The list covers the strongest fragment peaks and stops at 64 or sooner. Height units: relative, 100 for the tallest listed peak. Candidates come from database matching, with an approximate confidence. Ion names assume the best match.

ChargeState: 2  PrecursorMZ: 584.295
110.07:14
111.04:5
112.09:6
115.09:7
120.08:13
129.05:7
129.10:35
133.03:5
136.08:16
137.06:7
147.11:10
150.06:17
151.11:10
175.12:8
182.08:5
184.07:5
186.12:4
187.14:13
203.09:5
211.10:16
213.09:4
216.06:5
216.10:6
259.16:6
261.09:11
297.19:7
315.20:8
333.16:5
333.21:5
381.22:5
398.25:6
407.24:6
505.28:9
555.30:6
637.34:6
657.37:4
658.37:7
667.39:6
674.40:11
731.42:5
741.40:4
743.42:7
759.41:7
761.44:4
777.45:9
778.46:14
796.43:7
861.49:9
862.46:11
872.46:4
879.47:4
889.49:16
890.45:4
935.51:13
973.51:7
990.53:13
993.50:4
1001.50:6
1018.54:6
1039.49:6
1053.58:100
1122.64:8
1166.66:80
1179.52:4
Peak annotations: 112.09: imm(R-NH3), 120.08: imm(F), 150.06: y1, 261.09: y2-H2O, 381.22: b6^2+, 657.37: b5-NH3, 674.40: b5, 743.42: b6-H2O, 761.44: b6, 861.49: a7, 872.46: b7-NH3, 889.49: b7, 990.53: a8, 1001.50: b8-NH3, 1018.54: b8, 1039.49: y8
Top hit: KLRFESQEM
Confidence: high, 99%
Alternative assignments: none
Monoisotopic mass: 1166.5754 Da
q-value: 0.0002
Order taken from the database: L2-E5
Probable second peptide in the scan: TLREHLERL, 2+, precursor 583.84. Ions: 637.34: b5, 667.39: y5, 796.43: y6, 879.47: b7

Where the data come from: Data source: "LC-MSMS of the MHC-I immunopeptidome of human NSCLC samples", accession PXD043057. Taxon: Homo sapiens. The peptides were not produced by a protease digestion step. Mass spectrometer: orbitrap.